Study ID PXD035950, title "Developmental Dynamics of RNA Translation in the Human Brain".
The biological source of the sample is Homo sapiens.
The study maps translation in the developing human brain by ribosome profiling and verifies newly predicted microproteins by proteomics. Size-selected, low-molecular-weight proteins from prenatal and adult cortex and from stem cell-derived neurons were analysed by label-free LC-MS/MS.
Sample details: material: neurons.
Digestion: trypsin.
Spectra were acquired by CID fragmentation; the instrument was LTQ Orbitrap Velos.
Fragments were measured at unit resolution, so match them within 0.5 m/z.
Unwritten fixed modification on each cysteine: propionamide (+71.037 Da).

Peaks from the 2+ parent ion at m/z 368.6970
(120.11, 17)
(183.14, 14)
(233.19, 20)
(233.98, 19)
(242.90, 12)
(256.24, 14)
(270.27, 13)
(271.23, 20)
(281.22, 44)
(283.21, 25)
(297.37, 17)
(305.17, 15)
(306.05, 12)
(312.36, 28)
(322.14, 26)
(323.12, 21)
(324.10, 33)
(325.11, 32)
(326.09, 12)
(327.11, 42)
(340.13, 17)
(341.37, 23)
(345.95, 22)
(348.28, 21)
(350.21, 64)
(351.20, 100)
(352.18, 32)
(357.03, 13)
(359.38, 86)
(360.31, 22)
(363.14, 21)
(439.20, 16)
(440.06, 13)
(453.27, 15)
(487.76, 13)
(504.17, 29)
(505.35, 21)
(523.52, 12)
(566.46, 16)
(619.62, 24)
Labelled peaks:
233.19 → y2
453.27 → y4
566.46 → y5
341.37 → b4
256.24 → a3
359.38 → parent-H2O²⁺
Candidate sequences:
- GIIGYDV - 98%
Formula: C34H53N7O11; Theoretical neutral mass: 735.3803 Da; Cleavages seen: 4 of 6; Protein: ATP synthase F(0) complex subunit g, mitochondrial (ATP5MG, O75964); Location: 97-103; Protein's organism: Homo sapiens; Observed mass: 735.379 Da; Stretches of unproven order: G1-I2, D6-V7